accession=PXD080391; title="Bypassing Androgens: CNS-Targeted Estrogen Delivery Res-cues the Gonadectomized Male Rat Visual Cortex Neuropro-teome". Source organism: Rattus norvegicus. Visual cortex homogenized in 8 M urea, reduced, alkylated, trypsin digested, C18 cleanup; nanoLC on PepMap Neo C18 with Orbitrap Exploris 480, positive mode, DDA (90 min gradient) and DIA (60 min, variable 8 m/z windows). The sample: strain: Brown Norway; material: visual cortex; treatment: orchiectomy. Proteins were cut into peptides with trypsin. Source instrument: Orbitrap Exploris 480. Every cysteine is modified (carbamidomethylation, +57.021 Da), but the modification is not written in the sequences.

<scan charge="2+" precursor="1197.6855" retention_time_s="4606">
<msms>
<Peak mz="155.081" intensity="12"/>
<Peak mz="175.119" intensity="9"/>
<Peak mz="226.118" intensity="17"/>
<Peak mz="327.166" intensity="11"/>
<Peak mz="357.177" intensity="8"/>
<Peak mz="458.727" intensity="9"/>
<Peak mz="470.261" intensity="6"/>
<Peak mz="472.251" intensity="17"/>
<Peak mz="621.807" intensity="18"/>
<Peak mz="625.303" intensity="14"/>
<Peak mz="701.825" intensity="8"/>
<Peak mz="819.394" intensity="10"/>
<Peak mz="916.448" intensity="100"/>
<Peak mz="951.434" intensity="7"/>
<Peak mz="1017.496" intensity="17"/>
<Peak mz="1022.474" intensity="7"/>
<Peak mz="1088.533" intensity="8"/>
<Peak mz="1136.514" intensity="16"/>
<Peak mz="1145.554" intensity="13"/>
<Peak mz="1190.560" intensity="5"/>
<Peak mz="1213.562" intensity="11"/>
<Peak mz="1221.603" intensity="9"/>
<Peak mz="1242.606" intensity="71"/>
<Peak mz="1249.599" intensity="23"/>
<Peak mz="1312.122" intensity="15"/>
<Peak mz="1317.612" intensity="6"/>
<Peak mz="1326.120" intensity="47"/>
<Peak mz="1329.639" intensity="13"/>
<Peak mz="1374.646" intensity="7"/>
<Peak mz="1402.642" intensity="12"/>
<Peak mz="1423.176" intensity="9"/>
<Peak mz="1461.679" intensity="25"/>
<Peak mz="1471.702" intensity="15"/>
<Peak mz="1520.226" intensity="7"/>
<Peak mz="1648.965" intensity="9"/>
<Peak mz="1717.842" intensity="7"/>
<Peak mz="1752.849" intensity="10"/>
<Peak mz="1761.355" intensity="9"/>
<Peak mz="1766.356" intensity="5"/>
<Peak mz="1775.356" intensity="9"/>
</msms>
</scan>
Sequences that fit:
1. LNEILYPPLKQEQVQVLIEK (prob. 60%)
Neutral mass: 2393.356 Da
Matched peaks: 357.177 = b3+, 470.261 = b4+, 1648.965 = y14+